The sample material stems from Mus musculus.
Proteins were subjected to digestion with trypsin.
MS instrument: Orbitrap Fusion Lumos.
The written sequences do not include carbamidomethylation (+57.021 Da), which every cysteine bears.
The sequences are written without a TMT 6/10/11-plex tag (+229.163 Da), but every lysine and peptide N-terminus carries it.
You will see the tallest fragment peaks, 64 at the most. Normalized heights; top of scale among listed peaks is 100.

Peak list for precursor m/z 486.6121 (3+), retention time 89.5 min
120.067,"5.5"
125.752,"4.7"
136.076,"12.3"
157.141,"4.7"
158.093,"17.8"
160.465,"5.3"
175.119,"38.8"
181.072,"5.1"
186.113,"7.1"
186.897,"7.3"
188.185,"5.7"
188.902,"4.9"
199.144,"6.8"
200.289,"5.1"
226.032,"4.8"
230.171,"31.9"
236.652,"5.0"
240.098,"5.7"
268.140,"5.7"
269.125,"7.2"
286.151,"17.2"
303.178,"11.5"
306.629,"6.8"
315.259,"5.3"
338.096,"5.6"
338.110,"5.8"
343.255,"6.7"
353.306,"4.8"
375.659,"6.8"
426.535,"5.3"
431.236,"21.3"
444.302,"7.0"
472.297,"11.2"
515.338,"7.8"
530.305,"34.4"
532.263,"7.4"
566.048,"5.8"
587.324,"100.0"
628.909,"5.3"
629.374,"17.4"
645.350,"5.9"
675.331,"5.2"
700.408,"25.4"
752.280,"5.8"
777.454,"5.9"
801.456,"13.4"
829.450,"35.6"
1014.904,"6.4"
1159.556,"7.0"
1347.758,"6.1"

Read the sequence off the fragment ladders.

The precursor sits at m/z 486.6121 with charge 3+, so the neutral mass is 1456.814 Da.

For the y series, read from the C-terminus and start from water plus a proton (19.018):
y1 175.119: +156.101 = R
y2 303.178: +128.059 = Q
y3 431.236: +128.058 = Q
y4 530.305: +99.069 = V
y5 629.374: +99.069 = V
End of the y ladder to MH+: 828.45 = a gap, left open

b ladder from the N-terminus, baseline proton = 1.007:
b1 343.255: +342.248 = L/I with the terminal +229.16
b2 472.297: +129.042 = E
b3 587.324: +115.027 = D
b4 700.408: +113.084 = L/I
b5 829.450: +129.042 = E

This spectrum was matched to LEDLEVVQQR, which has a computed mass of 1456.809 Da. The steps do not tell L from I, so the letters chosen there are not shown by the ladders.

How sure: 99%
Marked peaks:
* 175.119 = y1
* 303.178 = y2
* 431.236 = y3
* 530.305 = y4
* 629.374 = y5
* 343.255 = b1
* 472.297 = b2
* 587.324 = b3
* 700.408 = b4
* 829.450 = b5
* 158.093 = y1-NH3
* 286.151 = y2-NH3
* 315.259 = a1
* 444.302 = a2
* 801.456 = a5
* 199.144 = VV internal
* 230.171 = tag ion